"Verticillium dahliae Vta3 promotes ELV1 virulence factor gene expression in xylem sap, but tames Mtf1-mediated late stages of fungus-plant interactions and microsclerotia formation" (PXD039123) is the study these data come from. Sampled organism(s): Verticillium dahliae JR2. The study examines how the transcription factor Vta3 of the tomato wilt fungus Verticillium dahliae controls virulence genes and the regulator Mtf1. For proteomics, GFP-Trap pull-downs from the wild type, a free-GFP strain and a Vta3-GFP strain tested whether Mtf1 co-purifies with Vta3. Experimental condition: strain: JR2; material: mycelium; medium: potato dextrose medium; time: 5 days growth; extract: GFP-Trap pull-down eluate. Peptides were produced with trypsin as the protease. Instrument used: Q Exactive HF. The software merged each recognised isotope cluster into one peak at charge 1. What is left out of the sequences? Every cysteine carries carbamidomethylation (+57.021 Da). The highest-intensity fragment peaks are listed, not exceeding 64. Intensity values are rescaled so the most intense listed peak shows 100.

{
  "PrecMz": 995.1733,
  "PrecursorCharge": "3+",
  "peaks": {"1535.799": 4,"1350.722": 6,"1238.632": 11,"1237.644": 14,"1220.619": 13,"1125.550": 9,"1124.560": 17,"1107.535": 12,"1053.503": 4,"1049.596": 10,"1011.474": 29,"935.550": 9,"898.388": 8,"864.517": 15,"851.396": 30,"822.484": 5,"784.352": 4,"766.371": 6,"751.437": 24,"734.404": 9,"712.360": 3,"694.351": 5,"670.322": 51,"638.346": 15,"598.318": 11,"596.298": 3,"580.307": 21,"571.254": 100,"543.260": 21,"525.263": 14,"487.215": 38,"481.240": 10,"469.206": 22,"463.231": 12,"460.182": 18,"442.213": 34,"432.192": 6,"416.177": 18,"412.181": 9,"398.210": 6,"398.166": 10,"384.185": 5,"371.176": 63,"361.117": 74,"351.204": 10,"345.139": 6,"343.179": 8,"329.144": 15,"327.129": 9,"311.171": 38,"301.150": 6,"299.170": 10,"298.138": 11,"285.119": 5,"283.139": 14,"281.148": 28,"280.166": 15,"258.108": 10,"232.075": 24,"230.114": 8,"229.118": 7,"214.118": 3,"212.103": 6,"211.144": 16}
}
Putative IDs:
* AAADSAPEANLLIIANPVNSTVPICAEVY, 0.90
Elemental formula: C131H211N33O44S
Mass error: -0.9 ppm
Intensity explained: 72%
From protein: Malate dehydrogenase (BJF96_g5591, A0A2J8CJ05)
Residues: 122-150
Observed mass: 2982.498 Da
Residues whose order the peaks leave open: P7-A9, A15-N16, P17-V22, P23-E27, V28-Y29
Peak annotations: 571.254 -> int(PICAE); 361.117 -> int(CAE); 371.176 -> int(PIC); 670.322 -> int(PICAEV); 311.171 -> int(NPV); 487.215 -> b6; 442.213 -> int(PICA); 851.396 -> y7; 1011.474 -> b11; 281.148 -> y2; 469.206 -> b6-H2O; 416.177 -> b5; 460.182 -> int(CAEV); 1124.560 -> b12; 329.144 -> b4; 638.346 -> int(PEANLL); 283.139 -> int(ANP); 525.263 -> int(PEANL); 1237.644 -> b13; 1220.619 -> b13-NH3; 1107.535 -> b12-NH3; 598.318 -> int(PVNSTV); 298.138 -> int(APE); 258.108 -> int(AAD); 299.170 -> int(ANL); 398.166 -> b5-H2O; 412.181 -> int(PEAN); 898.388 -> b10; 301.150 -> a4; 345.139 -> int(AADS); 1350.722 -> b14; 1535.799 -> b16; 784.352 -> b9; 214.118 -> b3